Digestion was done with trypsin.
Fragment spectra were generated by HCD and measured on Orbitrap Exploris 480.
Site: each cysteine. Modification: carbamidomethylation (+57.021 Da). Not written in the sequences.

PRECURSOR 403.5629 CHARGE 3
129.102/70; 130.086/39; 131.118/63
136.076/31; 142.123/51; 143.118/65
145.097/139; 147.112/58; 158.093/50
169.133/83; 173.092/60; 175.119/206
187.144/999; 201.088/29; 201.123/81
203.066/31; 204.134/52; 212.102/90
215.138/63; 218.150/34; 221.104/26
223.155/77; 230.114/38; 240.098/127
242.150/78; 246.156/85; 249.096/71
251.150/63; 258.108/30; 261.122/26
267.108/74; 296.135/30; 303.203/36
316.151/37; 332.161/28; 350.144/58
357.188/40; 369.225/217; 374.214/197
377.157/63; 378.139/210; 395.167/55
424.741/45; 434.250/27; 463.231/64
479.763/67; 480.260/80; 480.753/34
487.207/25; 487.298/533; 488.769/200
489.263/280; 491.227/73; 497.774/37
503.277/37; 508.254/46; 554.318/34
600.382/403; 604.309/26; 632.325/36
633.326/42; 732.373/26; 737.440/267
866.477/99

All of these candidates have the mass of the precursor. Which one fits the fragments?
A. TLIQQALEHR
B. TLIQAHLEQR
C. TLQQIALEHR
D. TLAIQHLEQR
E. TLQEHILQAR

E fits best. How many b and y ions match? 4 for A, 4 for B, 5 for C, 4 for D and 11 for E.

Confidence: 0.99
Annotation: 158.093 is y1-NH3, 175.119 is y1, 187.144 is a2, 215.138 is b2, 223.155 is int. HI-CO, 230.114 is int. QE-CO, 240.098 is int. QE-H2O, 242.150 is int. LQ, 246.156 is y2, 249.096 is int. EH-H2O, 251.150 is int. HI, 258.108 is int. QE, 267.108 is int. EH, 357.188 is y3-NH3, 369.225 is y6++, 374.214 is y3, 377.157 is int. QEH-H2O, 395.167 is int. QEH, 424.741 is y7-H2O++, 487.298 is y4, 488.769 is y8-H2O++, 489.263 is y8-NH3++, 497.774 is y8++, 508.254 is int. LQEH, 554.318 is y9++, 600.382 is y5, 737.440 is y6, 866.477 is y7